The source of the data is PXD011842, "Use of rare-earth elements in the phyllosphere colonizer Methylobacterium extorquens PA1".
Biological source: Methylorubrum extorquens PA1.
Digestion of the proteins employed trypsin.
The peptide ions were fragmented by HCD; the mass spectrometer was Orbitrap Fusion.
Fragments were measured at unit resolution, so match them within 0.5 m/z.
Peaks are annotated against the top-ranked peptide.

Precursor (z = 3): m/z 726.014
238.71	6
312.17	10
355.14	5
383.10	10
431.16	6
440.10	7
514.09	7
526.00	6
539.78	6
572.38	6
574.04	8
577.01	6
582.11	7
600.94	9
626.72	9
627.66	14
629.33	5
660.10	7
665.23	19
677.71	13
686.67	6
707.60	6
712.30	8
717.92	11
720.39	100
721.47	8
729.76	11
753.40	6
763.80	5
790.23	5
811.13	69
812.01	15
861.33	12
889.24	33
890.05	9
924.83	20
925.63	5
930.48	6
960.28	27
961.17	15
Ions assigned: 930.48 y8; 572.38 y10++ +GR; 600.94 y11++ +G; 665.23 y12++ +Q; 729.76 y13++ +E; 811.13 y14++ +Y; 889.24 y16++ +GV; 924.83 y17++ +A; 960.28 y18++ +A; 312.17 b3-NH3; 383.10 b4-NH3; 440.10 b5-NH3; 720.39 parent-H2O+++
Potential peptides:
1. QEAAGVYEQGGRPELAESER (probable)
Elemental formula: C90H142N28O35 | Calculated monoisotopic mass: 2175.0192 Da | Intensity explained: 60% | Cleavages seen: 9 of 19 | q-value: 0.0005 | Observed mass: 2175.020 Da | Order not fixed by the main ion series: Q1-E2, G5-V6, G11-R12, P13-R20